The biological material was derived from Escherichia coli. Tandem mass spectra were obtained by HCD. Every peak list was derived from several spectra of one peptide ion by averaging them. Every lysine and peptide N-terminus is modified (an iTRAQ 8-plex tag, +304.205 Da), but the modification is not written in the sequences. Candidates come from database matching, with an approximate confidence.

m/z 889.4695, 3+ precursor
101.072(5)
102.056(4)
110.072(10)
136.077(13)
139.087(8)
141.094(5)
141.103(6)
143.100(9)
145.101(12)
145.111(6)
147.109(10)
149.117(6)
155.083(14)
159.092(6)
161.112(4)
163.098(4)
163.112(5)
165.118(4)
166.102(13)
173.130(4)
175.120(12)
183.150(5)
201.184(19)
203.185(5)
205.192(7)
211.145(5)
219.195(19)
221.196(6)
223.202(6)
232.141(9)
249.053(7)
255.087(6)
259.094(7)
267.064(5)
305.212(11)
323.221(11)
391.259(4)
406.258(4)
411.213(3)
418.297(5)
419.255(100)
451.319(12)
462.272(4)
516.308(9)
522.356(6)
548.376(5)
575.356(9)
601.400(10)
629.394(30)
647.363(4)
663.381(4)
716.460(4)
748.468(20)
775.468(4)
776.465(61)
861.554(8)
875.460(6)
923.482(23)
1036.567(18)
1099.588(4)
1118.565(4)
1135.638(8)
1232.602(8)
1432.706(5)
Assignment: LGGDEFLVVSLNNENADISSLR, very strong
Mods: only the fixed ones
Chemical formula: C108[13C]7H188N31[15N]O40
Calculated monoisotopic mass: 2665.3866 Da
Share of listed intensity explained: 18%
Source protein: Diguanylate cyclase DgcP (dgcP, P76245)
Position in protein: 252-273
Organism: Escherichia coli
Order not shown by the fragments: G2-D4, E5-F6, S10-L11, N13-E14, N15-D17, S19-L21
Fragment annotation: 102.056 imm(E) | 175.120 y1 | 305.212 tag ion | 418.297 b1 | 462.272 y4 | 575.356 y5 | 647.363 b4 | 875.460 y8 | 923.482 b6 | 1036.567 b7 | 1118.565 y10 | 1135.638 b8 | 1232.602 y11 | 1432.706 y13